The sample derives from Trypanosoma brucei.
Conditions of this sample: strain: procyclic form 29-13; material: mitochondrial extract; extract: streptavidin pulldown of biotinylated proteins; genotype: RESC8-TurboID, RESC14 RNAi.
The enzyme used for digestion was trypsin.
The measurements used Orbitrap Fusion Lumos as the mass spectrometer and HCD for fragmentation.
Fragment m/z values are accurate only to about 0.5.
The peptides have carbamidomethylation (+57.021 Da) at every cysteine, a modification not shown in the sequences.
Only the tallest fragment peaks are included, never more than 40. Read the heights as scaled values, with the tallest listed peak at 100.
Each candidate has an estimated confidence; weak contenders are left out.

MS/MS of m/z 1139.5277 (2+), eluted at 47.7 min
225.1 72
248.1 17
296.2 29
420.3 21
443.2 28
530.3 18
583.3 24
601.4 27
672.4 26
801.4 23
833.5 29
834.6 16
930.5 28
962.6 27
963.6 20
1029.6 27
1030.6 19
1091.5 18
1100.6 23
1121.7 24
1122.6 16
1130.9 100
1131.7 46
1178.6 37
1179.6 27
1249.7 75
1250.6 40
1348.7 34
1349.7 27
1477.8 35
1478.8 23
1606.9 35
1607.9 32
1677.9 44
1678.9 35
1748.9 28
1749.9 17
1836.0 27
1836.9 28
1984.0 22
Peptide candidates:
1. HSAFSAAEEVASEEGLNEASSR, probable, 90%
Chemical formula: C93H144N28O39; Calculated monoisotopic mass: 2277.0145 Da; Error: +11.5 ppm; Intensity explained: 90%; Source protein: Uncharacterized protein (Tb09.211.1940, Q38DW0); Residues: 128-149; Taxon: Trypanosoma brucei; Measured neutral mass: 2277.041 Da; Order not fixed by the main ion series: H1-S2, G15-E18, A19-R22
Interpreted peaks:
225.1 72 b2
248.1 17 unknown
296.2 29 b3
420.3 21 y4
443.2 28 b4
530.3 18 b5
583.3 24 b6-H2O
601.4 27 b6
672.4 26 b7
801.4 23 b8
833.5 29 y8
834.6 16 y8 iso1
930.5 28 b9
962.6 27 y9
963.6 20 y9 iso1
1029.6 27 b10
1030.6 19 b10 iso1
1091.5 18 y10
1100.6 23 b11
1121.7 24 unknown
1122.6 16 unknown
1130.9 100 p-H2O 2+
1131.7 46 unknown
1178.6 37 y11
1179.6 27 y11 iso1
1249.7 75 y12
1250.6 40 y12 iso1
1348.7 34 y13
1349.7 27 y13 iso1
1477.8 35 y14
1478.8 23 y14 iso1
1606.9 35 y15
1607.9 32 y15 iso1
1677.9 44 y16
1678.9 35 y16 iso1
1748.9 28 y17
1749.9 17 y17 iso1
1836.0 27 y18
1836.9 28 y18 iso1
1984.0 22 unknown